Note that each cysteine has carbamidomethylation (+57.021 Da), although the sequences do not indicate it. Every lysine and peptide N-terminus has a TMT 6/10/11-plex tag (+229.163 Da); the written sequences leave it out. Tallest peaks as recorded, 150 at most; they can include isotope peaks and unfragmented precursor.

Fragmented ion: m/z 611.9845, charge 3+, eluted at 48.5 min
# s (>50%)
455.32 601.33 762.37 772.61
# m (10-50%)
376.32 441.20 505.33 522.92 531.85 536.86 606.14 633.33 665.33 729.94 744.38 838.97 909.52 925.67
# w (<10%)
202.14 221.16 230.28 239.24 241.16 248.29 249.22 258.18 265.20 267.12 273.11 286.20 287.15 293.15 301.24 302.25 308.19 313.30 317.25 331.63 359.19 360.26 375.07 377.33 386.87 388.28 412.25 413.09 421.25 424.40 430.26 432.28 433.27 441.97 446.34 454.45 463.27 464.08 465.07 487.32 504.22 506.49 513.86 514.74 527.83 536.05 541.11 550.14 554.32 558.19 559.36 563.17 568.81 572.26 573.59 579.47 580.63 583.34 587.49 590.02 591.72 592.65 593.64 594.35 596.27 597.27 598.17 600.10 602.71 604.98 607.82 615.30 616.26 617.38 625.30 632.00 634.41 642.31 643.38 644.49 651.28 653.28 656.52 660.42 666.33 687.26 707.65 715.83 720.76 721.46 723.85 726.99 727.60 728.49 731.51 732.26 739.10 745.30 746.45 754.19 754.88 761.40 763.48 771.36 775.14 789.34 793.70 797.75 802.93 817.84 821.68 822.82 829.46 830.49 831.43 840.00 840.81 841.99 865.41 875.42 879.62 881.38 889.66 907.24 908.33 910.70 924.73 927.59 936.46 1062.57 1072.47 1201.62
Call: GTPSAEHYEQEK (99%)
Formula: C74[13C]8H126N18[15N]2O27 | Theoretical neutral mass: 1832.9310 Da | Precursor error: +0.3 ppm | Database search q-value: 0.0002 | Species: Paratrimastix pyriformis | Order not shown by the fragments: G1-T2, P3-S4
Peak labels: 376.32 -> y1 | 377.33 -> y1 isotope | 388.28 -> b2 | 446.34 -> b7-H2O++ | 455.32 -> b7++ | 463.27 -> y5++ | 487.32 -> y2-H2O | 505.33 -> y2 | 506.49 -> y2 isotope | 522.92 -> y6-H2O++ | 531.85 -> y6++ | 536.86 -> b8++ | 572.26 -> b4 | 587.49 -> y7-H2O++ | 596.27 -> y7++ | 601.33 -> b9++ | 606.14 -> prec-H2O+++ | 632.00 -> y8++ | 633.33 -> y3 | 634.41 -> y3 isotope | 643.38 -> b5 | 644.49 -> b5 isotope | 656.52 -> b10-H2O++ | 665.33 -> b10++ | 723.85 -> y10++ | 729.94 -> b11++ | 744.38 -> y4-H2O | 745.30 -> y4-H2O isotope | 762.37 -> y4 | 763.48 -> y4 isotope | 772.61 -> b6 | 909.52 -> b7 | 910.70 -> b7 isotope | 925.67 -> y5

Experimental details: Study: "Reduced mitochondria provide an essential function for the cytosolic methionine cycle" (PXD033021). The sample under study is from Paratrimastix pyriformis. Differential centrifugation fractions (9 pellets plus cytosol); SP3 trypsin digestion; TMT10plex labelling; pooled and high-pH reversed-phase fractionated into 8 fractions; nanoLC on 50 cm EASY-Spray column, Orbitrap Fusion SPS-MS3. Experimental condition: material: cells; tmt channels: differential centrifugation subcellular fractions (LOPIT). Enzymatic digestion was performed using trypsin. Run on Orbitrap Fusion, fragmented with CID. The fragment scans are low resolution (about ±0.5 m/z).